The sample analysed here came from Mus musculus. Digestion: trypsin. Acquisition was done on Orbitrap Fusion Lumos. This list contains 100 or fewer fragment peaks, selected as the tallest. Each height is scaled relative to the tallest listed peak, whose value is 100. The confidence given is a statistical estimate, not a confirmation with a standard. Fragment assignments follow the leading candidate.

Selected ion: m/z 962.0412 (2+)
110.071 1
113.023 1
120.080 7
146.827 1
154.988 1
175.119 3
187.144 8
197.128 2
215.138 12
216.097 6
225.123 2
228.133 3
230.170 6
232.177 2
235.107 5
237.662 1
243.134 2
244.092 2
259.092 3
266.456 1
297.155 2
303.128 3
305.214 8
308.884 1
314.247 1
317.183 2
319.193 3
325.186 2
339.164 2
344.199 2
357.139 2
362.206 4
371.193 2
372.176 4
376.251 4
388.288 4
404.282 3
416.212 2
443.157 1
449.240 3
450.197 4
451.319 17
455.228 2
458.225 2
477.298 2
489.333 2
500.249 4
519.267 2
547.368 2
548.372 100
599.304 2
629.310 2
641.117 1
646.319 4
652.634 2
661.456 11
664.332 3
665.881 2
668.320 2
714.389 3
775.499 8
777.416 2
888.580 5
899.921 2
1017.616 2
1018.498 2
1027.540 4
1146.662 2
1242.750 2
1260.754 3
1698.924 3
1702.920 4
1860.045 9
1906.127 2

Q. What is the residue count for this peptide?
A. The peptide has 14 residues.

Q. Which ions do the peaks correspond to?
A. 451.319 (y1 +K[TMTpro]), 548.372 (y2 +P), 661.456 (y3 +L), 775.499 (y4 +N), 888.580 (y5 +L), 1017.616 (y6 +E), 1146.662 (y7 +E), 215.138 (b2 +TL), 362.206 (b3 +F), 449.240 (b4 +S), 664.332 (b6 +SQ), 777.416 (b7 +I), 197.128 (b2-H2O), 344.199 (b3-H2O), 646.319 (b6-H2O), 187.144 (a2), 216.097 (int. SQ), 225.123 (int. IE-H2O), 228.133 (int. LN), 235.107 (int. FS), 243.134 (int. IE), 259.092 (int. EE), 303.128 (int. SSQ), 325.186 (int. NLP), 371.193 (int. QIE), 372.176 (int. IEE), 416.212 (int. SSQI), 450.197 (int. FSSQ), 458.225 (int. SQIE), 120.080 (F immonium), 305.214 (whole tag)

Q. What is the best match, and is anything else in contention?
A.
1. TLFSSQIEELNLPK[TMTpro] [99%]

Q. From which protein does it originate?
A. Serine (or cysteine) peptidase inhibitor, clade A, member 3K (Serpina3k, A0A0R4J0I1), residues 301 to 314.

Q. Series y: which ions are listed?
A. y1, y2, y3, y4, y5, y6 and y7.

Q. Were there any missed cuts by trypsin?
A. None were missed.